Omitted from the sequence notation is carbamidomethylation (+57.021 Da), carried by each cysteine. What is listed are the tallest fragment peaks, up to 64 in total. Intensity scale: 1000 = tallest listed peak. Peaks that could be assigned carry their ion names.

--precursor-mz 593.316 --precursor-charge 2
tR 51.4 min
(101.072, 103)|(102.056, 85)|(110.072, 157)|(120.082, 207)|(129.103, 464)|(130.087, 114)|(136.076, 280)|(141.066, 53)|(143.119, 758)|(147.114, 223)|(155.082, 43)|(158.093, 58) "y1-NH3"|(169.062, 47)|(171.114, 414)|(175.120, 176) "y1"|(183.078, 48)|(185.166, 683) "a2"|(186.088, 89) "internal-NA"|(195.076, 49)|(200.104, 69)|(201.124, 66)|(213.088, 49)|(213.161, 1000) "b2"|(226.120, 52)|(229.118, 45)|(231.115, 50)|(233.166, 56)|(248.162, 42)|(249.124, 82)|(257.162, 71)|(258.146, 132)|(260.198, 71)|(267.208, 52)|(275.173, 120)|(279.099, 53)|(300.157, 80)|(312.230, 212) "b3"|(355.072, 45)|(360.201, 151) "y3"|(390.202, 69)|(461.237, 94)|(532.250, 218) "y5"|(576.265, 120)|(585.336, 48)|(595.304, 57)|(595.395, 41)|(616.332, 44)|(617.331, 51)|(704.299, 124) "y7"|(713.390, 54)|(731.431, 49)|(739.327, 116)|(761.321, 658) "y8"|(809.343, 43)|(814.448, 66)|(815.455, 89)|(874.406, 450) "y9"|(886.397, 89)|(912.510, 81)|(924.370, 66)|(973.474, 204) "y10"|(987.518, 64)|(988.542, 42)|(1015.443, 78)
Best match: VLVLGGDGDNAR - 99%
Elemental formula: C49H84N16O18
Monoisotopic mass: 1184.6149 Da
Explained intensity: 42%
Cleavages seen: 7 of 11
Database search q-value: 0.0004
Order taken from the database: V1-L2, G6-D7, G8-D9, N10-A11
Probably mixed in: AVEFYDADQK (2+), giving 147.114 = y1, 171.114 = b2, 275.173 = y2, 300.157 = b3, 390.202 = y3, 461.237 = y4, 576.265 = y5, 739.327 = y6, 886.397 = y7, 1015.443 = y8

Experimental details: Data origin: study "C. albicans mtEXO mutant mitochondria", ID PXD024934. The sample originates from Candida albicans. Recorded for this sample: material: isolated mitochondria; extract: FASP trypsin digest. Proteins were proteolysed with trypsin. Peptides were fragmented with HCD and the spectra were recorded on LTQ Orbitrap Elite.